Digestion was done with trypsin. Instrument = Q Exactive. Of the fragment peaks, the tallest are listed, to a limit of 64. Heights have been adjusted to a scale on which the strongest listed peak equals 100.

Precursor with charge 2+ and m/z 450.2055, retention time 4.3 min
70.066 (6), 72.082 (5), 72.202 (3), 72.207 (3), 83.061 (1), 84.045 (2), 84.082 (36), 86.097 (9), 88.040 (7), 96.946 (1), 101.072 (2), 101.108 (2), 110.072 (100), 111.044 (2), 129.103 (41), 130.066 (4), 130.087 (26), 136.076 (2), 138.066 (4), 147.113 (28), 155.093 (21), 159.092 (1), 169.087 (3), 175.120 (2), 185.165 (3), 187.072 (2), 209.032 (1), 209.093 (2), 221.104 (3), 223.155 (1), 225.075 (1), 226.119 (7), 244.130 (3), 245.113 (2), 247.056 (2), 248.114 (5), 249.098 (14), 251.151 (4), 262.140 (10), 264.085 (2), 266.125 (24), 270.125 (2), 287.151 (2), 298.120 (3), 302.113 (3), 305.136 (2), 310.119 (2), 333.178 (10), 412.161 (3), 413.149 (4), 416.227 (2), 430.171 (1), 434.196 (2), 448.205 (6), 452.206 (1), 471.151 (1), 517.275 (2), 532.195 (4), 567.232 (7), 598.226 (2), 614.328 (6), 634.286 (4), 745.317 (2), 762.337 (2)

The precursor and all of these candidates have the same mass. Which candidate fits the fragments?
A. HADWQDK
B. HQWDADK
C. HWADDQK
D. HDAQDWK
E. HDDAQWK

Option B: HQWDADK.

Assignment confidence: confident
Marked peaks:
imm Q-17 84.045
imm K-17 84.082
imm D 88.040
imm Q 101.072
imm K 101.108
imm H 110.072
y1-18 129.103
y1-17 130.087
y1 147.113
imm W 159.092
internal-DA 187.072
y2-18 244.130
y2-17 245.113
b2-18 248.114
b2-17 249.098
y2 262.140
b2 266.125
internal-WD 302.113
y3 333.178
internal-QWD 430.171
b3-18 434.196
y4 448.205
b3 452.206
b4 567.232
y5 634.286
y6-17 745.317
y6 762.337